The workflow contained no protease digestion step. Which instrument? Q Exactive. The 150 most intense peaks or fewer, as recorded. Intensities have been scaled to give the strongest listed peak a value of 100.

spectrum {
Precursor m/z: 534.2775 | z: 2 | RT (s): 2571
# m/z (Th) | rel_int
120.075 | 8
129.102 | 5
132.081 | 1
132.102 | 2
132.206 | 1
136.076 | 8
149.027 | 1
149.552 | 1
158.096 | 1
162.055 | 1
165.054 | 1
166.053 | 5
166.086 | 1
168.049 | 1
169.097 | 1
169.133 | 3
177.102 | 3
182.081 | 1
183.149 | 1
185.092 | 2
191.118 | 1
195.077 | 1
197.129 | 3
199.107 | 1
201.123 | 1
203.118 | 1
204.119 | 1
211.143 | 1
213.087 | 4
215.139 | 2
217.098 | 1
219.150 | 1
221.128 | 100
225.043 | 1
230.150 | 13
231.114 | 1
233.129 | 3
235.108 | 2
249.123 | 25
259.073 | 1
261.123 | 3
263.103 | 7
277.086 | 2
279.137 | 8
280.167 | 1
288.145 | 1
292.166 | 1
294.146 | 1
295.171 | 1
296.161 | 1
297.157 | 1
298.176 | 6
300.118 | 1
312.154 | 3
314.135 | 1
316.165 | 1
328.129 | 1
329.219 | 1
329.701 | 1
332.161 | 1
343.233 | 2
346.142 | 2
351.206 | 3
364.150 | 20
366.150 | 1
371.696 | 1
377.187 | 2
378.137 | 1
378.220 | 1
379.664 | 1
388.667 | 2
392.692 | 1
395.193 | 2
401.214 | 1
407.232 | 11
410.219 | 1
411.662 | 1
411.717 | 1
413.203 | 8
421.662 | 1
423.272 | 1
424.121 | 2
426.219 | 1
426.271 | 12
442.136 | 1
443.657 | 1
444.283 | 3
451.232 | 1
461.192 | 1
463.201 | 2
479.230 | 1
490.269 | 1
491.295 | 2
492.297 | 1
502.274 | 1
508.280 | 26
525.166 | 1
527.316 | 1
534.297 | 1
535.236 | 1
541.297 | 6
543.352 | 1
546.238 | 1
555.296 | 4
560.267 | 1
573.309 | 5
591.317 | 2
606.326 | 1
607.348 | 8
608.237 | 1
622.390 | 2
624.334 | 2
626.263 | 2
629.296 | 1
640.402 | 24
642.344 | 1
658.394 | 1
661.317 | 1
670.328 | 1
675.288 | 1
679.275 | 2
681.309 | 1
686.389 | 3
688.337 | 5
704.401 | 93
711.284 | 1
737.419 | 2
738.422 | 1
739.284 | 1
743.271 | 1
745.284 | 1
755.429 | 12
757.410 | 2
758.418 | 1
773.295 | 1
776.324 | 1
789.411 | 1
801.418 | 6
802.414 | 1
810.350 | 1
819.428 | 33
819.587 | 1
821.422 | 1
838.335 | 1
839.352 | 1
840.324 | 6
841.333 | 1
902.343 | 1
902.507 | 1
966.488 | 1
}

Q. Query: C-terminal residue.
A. It is leucine or isoleucine (L/I).

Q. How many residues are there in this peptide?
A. Residues: 9.

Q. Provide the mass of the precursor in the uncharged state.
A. Computed: 1066.540 Da. Method: (m/z − 1.00728) × 2.

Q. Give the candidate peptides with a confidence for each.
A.
- TFDPVTKM[Oxidation]L (0.99)

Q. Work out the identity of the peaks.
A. 221.128 a2, 704.401 y6, 819.428 y7, 508.280 y4, 249.123 b2, 640.402 y6-CH4SO, 364.150 b3, 230.150 int(TK), 426.271 int(PVTK), 755.429 y7-CH4SO, 407.232 y3, 607.348 y5, 413.203 int(DPVT), 279.137 y2, 263.103 int(FD), 298.176 int(PVT), 801.418 y7-H2O, 573.309 int(PVTKM[Oxidation]), 213.087 int(DP), 197.129 int(PV), 169.133 int(PV-CO), 444.283 y4-CH4SO, 312.154 int(DPV), 686.389 y6-H2O, 185.092 int(DP-CO), 346.142 b3-H2O, 215.139 y2-CH4SO, 343.233 y3-CH4SO, 377.187 int(TKM[Oxidation]), 235.108 int(FD-CO), 132.102 y1, 560.267 b5, 410.219 y7++, 543.352 y5-CH4SO, 789.411 b7, 231.114 b2-H2O, 502.274 prec-CH4SO++, 329.219 int(VTK), 966.488 y8, 661.317 b6, 490.269 y4-H2O, 401.214 y7-H2O++, 378.220 y7-CH4SO++, 280.167 int(PVT-H2O), 295.171 y5-H2O++, 201.123 int(VT), 802.414 y7-H2O 13C

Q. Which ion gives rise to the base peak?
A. The ion a2 accounts for m/z 221.128: the first 2 residues (TF), charge 1+, minus CO.

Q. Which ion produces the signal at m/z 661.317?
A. That's b6 at m/z 661.317, in other words the first 6 residues (TFDPVT), charge 1+.

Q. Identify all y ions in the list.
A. y1, y2, y3, y4, y5, y6, y7 and y8.

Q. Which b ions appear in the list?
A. b2, b3, b5, b6 and b7.